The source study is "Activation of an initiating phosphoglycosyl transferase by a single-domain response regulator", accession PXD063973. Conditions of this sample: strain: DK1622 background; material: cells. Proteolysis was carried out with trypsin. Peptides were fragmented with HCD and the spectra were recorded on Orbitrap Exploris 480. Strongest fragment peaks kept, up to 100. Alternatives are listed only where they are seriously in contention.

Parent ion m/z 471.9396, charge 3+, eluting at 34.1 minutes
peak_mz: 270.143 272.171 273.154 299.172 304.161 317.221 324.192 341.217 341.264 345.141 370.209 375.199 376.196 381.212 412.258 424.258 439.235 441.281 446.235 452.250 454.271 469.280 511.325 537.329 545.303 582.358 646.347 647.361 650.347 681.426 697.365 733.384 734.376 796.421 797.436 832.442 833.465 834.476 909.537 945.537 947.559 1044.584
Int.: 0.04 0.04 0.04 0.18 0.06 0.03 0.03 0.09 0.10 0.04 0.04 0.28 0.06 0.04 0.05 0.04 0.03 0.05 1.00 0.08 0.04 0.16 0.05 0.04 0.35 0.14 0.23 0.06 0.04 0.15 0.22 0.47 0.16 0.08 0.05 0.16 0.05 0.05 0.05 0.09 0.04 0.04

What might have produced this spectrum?
- GLAQVLVSTVAAER (0.99)

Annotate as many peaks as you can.
273.15 = y5^2, 299.17 = int AQV, 304.16 = y2, 341.22 = int QVL, 370.21 = b4, 375.20 = y3, 441.28 = a5, 446.24 = y4, 452.25 = b5-17, 469.28 = b5, 545.30 = y5, 582.36 = b6, 646.35 = y6, 681.43 = b7, 733.38 = y7, 832.44 = y8, 945.54 = y9, 1044.58 = y10

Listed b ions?
b4, b5, b6 and b7.

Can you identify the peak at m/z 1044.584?
Identity of m/z 1044.584: y10 - the last 10 residues (VLVSTVAAER), charge 1+.